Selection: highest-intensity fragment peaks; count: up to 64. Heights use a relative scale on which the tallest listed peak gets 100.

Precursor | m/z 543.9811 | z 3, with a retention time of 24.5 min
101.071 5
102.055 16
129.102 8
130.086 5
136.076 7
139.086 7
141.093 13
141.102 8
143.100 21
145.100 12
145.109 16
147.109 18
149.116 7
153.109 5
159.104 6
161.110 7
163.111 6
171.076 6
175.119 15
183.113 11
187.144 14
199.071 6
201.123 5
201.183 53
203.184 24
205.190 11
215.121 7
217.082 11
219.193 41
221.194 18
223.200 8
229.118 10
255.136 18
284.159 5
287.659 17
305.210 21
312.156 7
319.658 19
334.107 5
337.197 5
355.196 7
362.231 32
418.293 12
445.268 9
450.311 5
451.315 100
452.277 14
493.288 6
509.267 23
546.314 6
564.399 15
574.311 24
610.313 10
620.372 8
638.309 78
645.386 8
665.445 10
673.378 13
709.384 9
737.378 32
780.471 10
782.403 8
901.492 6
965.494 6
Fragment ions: imm E = 102.055; whole tag = 305.210; b1 = 362.231; b2-64 = 445.268; y1 = 451.315; b2 = 509.267; y2 = 564.399; b3-64 = 574.311; a3 = 610.313; b3 = 638.309; y3 = 665.445; b4-64 = 673.378; a4 = 709.384; b4 = 737.378; y4 = 780.471; b6-64 = 901.492; b6 = 965.494
Ranked matches:
1. [+304.2054]-GM[+15.9949]EVIDTIK[+304.2054] [firm]
PTMs: an iTRAQ 8-plex tag on the N-terminus, oxidation on M2 and an iTRAQ 8-plex tag on K9; Monoisotopic mass: 1628.9269 Da; Precursor error: -3.3 ppm; Explained intensity: 43%; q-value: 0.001; Protein: Peptidyl-prolyl cis-trans isomerase (ppiB, B0JTK1); Position in protein: 217-225; Taxon: Microcystis aeruginosa; Measured neutral mass: 1628.921 Da; Order taken from the database: none

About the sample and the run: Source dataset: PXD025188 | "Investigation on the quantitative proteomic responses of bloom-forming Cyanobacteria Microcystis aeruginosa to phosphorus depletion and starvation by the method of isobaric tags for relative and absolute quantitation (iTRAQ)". Organism of origin: Microcystis aeruginosa. The study asks how phosphorus limitation changes the proteome of the bloom-forming cyanobacterium Microcystis aeruginosa FACHB-905 and its microcystin production. Cultures were grown for 7 days at 5.4, 0.054 or 0 mg/L phosphorus, and biological replicates were combined in one 8-plex iTRAQ experiment. The runs are the 15 SCX fractions of that single labelled mixture. Conditions of this sample: strain: FACHB-905; material: cells; medium: BG-11 with varied phosphorus; time: 7 days; mixed conditions: phosphorus 5.4 mg/L (2 replicates), 0.054 mg/L (3 replicates), 0 mg/L (3 replicates); fraction: SCX fraction 6. Digested with trypsin. Fragmentation was carried out by HCD, with Q Exactive HF as the instrument.